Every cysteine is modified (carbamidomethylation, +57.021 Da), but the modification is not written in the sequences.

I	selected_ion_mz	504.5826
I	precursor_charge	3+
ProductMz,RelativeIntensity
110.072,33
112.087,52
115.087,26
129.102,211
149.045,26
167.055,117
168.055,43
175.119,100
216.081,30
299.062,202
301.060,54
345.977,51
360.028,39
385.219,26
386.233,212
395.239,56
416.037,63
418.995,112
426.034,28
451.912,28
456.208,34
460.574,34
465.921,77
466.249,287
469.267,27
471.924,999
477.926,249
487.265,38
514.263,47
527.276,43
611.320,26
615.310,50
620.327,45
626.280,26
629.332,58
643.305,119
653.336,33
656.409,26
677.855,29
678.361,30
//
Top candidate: RVEEEKRGS[+79.9663]VSR
Confidence: 0.80
Other possibilities: RVEEEKRGSVS[+79.9663]R, probability 0.20
The doubt is over which residue is modified.
Observed mass: 1510.726 Da
Fragment ions (first sequence):
| m/z | ion |
|---|---|
| 175.119 | y1 |
| 385.219 | b3 |
| 514.263 | b4 |
| 643.305 | b5 |
| 487.265 | y5-H3PO4 |
| 386.233 | y7-H3PO4^2 |
| 629.332 | y11-H3PO4^2 |
| 626.280 | b5-NH3 |
| 527.276 | b9-H3PO4^2 |
| 620.327 | b11-H3PO4^2 |
| 615.310 | a5 |
| 471.924 | prec-H3PO4^3 |
| 112.087 | Imm-R-NH3 |

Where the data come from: Sample source (organism): Homo sapiens. Sample details: material: cultured cells (cell line). Analysis was carried out on Q Exactive HF.